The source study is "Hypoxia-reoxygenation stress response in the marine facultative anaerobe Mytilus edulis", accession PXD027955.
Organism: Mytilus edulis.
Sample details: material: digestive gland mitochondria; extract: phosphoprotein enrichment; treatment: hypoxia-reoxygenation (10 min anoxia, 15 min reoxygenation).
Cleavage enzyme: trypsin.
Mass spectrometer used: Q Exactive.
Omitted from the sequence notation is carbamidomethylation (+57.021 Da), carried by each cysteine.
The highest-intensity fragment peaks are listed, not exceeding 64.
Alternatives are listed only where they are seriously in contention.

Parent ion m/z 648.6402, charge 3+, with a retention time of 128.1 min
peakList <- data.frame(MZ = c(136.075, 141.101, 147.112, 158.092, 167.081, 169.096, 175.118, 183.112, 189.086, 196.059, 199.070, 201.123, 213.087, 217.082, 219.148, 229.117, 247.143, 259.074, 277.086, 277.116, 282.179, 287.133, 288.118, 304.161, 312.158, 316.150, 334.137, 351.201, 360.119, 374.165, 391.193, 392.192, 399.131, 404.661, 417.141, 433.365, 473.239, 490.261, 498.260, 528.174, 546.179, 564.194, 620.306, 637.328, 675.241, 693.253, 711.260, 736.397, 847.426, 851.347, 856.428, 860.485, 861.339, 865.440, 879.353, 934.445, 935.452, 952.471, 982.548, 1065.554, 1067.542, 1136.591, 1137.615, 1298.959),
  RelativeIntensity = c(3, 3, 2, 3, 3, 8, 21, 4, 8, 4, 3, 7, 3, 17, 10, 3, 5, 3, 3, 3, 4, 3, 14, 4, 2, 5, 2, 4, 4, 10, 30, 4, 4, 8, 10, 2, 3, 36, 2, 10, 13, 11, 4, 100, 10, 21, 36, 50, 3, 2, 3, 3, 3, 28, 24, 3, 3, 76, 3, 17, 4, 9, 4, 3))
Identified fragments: y5 = 637.328, y8 = 952.471, y6 = 736.397, y4 = 490.261, b6 = 711.260, y3 = 391.193, y7 = 865.440, b8 = 879.353, b6-H2O = 693.253, y1 = 175.118, y9 = 1065.554, int(SE) = 217.082, int(TGE) = 288.118, b5-H2O = 546.179, b5 = 564.194, y3-NH3 = 374.165, b4-H2O = 417.141, int(VF-CO) = 219.148, y10 = 1136.591, int(PA) = 169.096, int(SE-CO) = 189.086, int(LS) = 201.123, int(SEV) = 316.150, int(VF) = 247.143, y2 = 304.161, int(PAL) = 282.179, int(LS-H2O) = 183.112, y5-NH3 = 620.306, b3-H2O = 360.119, b2-H2O = 259.074, y1-NH3 = 158.092, b2-CH4SO = 213.087, y2-NH3 = 287.133, y8-NH3 = 935.452, b8-H2O = 861.339, int(PA-CO) = 141.101, y7-H2O = 847.426, int(EF) = 277.116, int(SE-H2O) = 199.070, int(EV) = 229.117, b2 = 277.086, int(GEF) = 334.137
First choice: EM(+15.99)TGEFPALSEVFVSER, 0.99
PTMs: oxidation on M2; Intensity explained: 88%; Bond coverage: 13 of 16; Source protein: TraB domain-containing protein (MEDL_27325, A0A8S3RWN0); Protein positions: 246-262; Stretches of unproven order: E1-M2, T3-E5